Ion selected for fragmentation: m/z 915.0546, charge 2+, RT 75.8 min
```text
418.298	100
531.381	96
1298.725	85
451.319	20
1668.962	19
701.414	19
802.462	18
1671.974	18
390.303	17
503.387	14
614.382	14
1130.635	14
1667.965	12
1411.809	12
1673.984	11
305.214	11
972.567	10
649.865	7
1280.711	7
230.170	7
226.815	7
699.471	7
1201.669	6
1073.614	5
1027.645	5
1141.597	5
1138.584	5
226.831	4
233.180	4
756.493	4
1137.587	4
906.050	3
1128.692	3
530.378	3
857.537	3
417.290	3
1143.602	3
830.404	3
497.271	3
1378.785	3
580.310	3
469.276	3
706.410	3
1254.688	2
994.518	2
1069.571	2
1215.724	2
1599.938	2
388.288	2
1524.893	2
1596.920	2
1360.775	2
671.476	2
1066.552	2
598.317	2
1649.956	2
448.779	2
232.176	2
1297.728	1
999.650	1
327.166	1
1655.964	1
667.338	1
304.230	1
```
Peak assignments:
* 451.319 = y_1
* 614.382 = y_2
* 701.414 = y_3
* 802.462 = y_4
* 972.567 = y_6
* 1073.614 = y_7
* 1130.635 = y_8
* 1201.669 = y_9
* 1298.725 = y_10
* 649.865 = y_10++
* 1411.809 = y_11
* 706.410 = y_11++
* 418.298 = b_1
* 531.381 = b_2
* 699.471 = b_4
* 756.493 = b_5
* 857.537 = b_6
* 1027.645 = b_8
* 1128.692 = b_9
* 1215.724 = b_10
* 1378.785 = b_11
* 1280.711 = y_10-H2O
* 1360.775 = b_11-H2O
* 390.303 = a_1
* 503.387 = a_2
* 671.476 = a_4
* 999.650 = a_8
* 906.050 = precursor-H2O++
* 327.166 = int PAGT
* 497.271 = int PAGTGL
* 305.214 = tag ion
Suggested sequence: [TMTpro]-LIPAGTGLTSYK[TMTpro] (prob. 99%)
Elemental formula: C72[13C]14H143N15[15N]4O23
Theoretical neutral mass: 1828.0955 Da
Bonds covered: 10 of 11
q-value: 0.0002
Source protein: DNA-directed RNA polymerase subunit beta' (rpoC, Q6MJ10)
Residues: 1336-1347

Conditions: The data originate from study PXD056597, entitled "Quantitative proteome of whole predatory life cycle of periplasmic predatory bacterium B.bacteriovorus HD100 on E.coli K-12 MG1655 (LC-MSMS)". This sample is of Bdellovibrio bacteriovorus HD100 origin. The protease here was trypsin. These spectra were measured on Orbitrap Fusion Lumos.